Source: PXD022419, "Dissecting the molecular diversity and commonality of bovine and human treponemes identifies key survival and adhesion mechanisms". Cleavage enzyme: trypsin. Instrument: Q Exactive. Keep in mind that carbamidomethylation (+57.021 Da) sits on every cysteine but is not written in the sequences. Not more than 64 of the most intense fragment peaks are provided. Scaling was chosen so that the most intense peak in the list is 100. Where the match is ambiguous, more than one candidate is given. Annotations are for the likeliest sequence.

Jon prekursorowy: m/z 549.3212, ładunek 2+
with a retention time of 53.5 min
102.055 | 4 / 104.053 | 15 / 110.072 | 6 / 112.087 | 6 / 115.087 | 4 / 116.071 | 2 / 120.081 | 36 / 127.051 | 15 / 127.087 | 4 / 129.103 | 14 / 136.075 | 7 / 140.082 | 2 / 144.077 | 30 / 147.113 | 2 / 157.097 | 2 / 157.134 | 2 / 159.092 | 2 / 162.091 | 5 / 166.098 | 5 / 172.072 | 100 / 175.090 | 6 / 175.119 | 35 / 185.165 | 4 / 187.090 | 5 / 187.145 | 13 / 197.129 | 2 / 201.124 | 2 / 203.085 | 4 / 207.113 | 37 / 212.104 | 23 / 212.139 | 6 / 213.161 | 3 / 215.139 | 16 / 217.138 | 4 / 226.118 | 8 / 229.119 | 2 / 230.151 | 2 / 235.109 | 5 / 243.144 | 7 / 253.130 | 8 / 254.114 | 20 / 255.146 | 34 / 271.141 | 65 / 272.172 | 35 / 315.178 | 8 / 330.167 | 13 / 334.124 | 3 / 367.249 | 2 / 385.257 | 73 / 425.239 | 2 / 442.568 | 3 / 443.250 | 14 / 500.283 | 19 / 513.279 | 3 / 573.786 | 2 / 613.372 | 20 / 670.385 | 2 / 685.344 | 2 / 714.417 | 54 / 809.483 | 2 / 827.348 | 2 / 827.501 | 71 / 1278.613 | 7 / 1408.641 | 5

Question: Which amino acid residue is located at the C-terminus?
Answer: R (arginine).

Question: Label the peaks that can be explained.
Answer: 112.087 = Imm-R-17, 129.103 = internal-GV-28, 144.077 = a2, 157.097 = internal-GV, 172.072 = b2, 175.119 = y1, 185.165 = internal-VL-28, 187.145 = internal-LT-28, 197.129 = internal-LT-18, 201.124 = internal-ID-28, 213.161 = internal-VL, 215.139 = internal-LT, 229.119 = internal-ID, 243.144 = a3, 253.130 = b3-18, 254.114 = b3-17, 255.146 = y2-17, 271.141 = b3, 272.172 = y2, 330.167 = internal-TID, 367.249 = y3-18, 385.257 = y3, 443.250 = internal-LTID, 500.283 = y4, 613.372 = y5, 714.417 = y6, 809.483 = y7-18, 827.501 = y7

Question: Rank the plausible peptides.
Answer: {"NGVLTIDIPR": "firm"}

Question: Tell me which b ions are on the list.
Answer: b2 and b3.

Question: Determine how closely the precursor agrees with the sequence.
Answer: Expected m/z 549.3193; deviation +3.4 ppm.

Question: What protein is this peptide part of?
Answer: Hsp20/alpha crystallin family protein (FUT82_15025, A0A0B7GWC2, Treponema phagedenis), residues 124 to 133.

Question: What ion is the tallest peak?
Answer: m/z 172.072 = b2; the first 2 residues (NG), charge 1+.